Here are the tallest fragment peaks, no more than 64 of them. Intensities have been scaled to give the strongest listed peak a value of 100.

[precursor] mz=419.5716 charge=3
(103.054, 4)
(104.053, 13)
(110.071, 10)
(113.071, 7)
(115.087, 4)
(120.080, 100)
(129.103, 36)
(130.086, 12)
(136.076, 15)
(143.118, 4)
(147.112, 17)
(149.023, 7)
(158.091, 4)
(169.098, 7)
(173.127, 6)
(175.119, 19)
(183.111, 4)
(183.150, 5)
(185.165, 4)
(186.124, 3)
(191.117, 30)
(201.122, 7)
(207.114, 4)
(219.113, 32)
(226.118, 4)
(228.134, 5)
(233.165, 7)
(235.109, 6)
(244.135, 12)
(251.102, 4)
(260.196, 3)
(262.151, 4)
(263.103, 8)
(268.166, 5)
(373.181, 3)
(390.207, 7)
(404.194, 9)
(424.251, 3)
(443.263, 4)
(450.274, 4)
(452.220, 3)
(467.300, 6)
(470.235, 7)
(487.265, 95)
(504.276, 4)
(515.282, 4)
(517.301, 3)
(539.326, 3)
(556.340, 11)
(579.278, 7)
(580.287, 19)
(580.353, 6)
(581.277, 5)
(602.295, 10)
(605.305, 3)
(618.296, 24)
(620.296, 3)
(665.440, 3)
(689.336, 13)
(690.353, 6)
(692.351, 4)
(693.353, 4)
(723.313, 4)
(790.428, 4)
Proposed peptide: SKLNLVDPQSR
Reliability: 98%
Molecular formula: C53H93N17O18 | Calculated mass: 1255.6884 Da | Intensity explained: 26% | Bond coverage: 7 of 10 | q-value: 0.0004 | Order taken from the database: S1-N4
Marked peaks:
  175.119 y1
  262.151 y2
  390.207 y3
  487.265 y4
  244.135 y4²⁺
  602.295 y5
  443.263 b4
  556.340 b5
  158.091 y1-NH3
  373.181 y3-NH3
  470.235 y4-NH3
  539.326 b5-NH3

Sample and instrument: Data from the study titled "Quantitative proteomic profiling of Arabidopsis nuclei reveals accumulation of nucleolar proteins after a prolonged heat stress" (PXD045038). The sample analysed here came from Arabidopsis thaliana. The study asks how heat stress changes the nuclear proteome of Arabidopsis seedlings. Nuclei were isolated from 15-day-old Col-0 seedlings at 22 °C, after 37 °C for 4 h or 24 h, and after 24 h recovery at 22 °C, with three biological replicates each, and analysed by label-free quantification. Peptides were produced with trypsin as the protease. The spectra were recorded on Q Exactive Plus.